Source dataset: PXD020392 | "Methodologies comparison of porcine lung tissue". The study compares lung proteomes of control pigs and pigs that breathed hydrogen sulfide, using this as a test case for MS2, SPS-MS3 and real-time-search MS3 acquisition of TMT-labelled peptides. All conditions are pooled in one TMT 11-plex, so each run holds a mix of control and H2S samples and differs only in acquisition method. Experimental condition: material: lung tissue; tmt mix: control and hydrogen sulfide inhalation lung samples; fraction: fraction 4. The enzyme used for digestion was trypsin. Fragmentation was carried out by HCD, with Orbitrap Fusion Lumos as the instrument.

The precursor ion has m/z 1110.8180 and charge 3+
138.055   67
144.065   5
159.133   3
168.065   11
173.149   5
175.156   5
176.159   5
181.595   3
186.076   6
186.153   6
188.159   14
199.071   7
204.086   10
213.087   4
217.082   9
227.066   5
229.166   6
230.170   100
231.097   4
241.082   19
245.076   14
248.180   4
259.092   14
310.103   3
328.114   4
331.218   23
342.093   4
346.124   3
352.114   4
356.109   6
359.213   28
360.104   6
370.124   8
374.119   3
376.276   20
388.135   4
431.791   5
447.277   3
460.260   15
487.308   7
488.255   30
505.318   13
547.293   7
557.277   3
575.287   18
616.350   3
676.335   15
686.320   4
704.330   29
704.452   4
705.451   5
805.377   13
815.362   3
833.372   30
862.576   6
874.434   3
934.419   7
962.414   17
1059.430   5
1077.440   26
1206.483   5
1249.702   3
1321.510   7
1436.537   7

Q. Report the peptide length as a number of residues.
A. A total of 21 residues.

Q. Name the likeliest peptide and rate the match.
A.
- [TMT6plex]-EESEEEDEDDEEEEEEEEK[TMT6plex]EK[TMT6plex] (confidence 99%)

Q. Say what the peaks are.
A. 199.07 [ES-H2O internal] | 217.08 [ES internal] | 227.07 [ED-H2O internal] | 230.17 [intact tag] | 231.10 [EE-CO internal] | 241.08 [EE-H2O internal] | 245.08 [ED internal] | 259.09 [EE internal] | 328.11 [ESE-H2O internal] | 331.22 [a1] | 342.09 [DED-H2O internal] | 346.12 [ESE internal] | 356.11 [EED-H2O internal] | 359.21 [b1] | 360.10 [DED internal] | 370.12 [EEE-H2O internal] | 374.12 [EED internal] | 376.28 [y1] | 388.14 [EEE internal] | 431.79 [y3^2] | 460.26 [a2] | 487.31 [y2-H2O] | 488.26 [b2] | 505.32 [y2] | 547.29 [a3] | 557.28 [b3-H2O] | 575.29 [b3] | 616.35 [y6-H2O^2] | 676.34 [a4] | 686.32 [b4-H2O] | 704.33 [b4] | 805.38 [a5] | 815.36 [b5-H2O] | 833.37 [b5] | 862.58 [y3] | 874.43 [y10-H2O^2] | 934.42 [a6] | 962.41 [b6] | 1059.43 [b7-H2O] | 1077.44 [b7] | 1206.48 [b8] | 1249.70 [y6] | 1321.51 [b9] | 1436.54 [b10]

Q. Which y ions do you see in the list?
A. y1, y2, y3 and y6.

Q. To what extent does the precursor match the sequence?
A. Calculated m/z 1110.8210 implies an error of -2.7 ppm.

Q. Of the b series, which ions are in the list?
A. b1, b2, b3, b4, b5, b6, b7, b8, b9 and b10.